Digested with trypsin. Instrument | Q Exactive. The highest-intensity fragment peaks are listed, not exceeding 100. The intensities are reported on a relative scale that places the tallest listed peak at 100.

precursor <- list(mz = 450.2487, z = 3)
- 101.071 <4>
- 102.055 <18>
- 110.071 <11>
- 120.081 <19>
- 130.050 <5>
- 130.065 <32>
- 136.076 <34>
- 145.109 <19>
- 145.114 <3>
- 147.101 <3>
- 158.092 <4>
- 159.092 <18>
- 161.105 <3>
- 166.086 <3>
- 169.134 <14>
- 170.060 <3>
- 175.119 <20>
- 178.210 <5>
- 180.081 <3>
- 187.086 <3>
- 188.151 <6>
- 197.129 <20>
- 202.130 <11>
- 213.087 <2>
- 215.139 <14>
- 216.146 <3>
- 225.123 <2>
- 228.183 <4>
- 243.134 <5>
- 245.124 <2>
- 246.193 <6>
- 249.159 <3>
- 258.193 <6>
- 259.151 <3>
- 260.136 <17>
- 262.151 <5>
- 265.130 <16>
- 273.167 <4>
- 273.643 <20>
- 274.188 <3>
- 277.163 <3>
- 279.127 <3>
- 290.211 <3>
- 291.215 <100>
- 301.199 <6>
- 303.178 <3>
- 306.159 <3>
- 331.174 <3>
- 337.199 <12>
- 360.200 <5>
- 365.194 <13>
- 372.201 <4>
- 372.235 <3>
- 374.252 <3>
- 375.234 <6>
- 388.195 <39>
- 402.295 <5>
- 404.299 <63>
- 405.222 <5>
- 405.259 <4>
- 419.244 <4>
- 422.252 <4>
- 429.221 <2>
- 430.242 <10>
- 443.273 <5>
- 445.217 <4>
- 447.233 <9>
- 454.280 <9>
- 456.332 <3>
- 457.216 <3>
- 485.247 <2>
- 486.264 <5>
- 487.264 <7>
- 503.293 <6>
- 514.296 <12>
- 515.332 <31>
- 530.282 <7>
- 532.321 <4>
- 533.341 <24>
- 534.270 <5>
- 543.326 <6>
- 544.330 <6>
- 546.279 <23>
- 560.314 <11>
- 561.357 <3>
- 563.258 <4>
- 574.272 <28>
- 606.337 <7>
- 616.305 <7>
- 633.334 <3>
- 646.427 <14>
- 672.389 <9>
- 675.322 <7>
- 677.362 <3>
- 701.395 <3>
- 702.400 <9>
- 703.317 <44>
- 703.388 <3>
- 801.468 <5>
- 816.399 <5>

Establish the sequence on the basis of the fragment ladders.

Precursor neutral mass is 1347.724 Da (m/z 450.2487, charge state 3+).

y ladder, read from the C-terminal end, beginning with water plus a proton (19.018):
y1 291.215: +272.197 = K(+144.10)
y2 404.299: +113.084 = L/I
y3 533.341: +129.042 = E
y4 646.427: +113.086 = L/I
Gap from the last y ion to MH+: 702.30 = a gap, left open

b series (read from the N-terminus; start 1.007, a proton):
b1 260.136: +259.129 = D with the terminal +144.10
b2 388.195: +128.059 = Q
b3 574.272: +186.077 = W
b4 703.317: +129.045 = E
b5 816.399: +113.082 = L/I
Step from the last b ion to MH+ less water: 514.32 = a gap, left open

Peptide match [iTRAQ4plex]-DQWELELK[iTRAQ4plex]; calc. mass 1347.728 Da. Note that the steps do not separate L from I.

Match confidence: very strong
Interpreted peaks: y1 (291.215), y2 (404.299), b4 (703.317), b2 (388.195), y3-H2O (515.332), b3 (574.272), y3 (533.341), a3 (546.279), cleaved tag (145.109), W immonium (159.092), E immonium (102.055), b1 (260.136), y4 (646.427), internal EL-CO (215.139), a4 (675.322), internal EL (243.134), a2 (360.200), b5 (816.399), Q immonium (101.071), y1-NH3 (274.188), internal EL-H2O (225.123)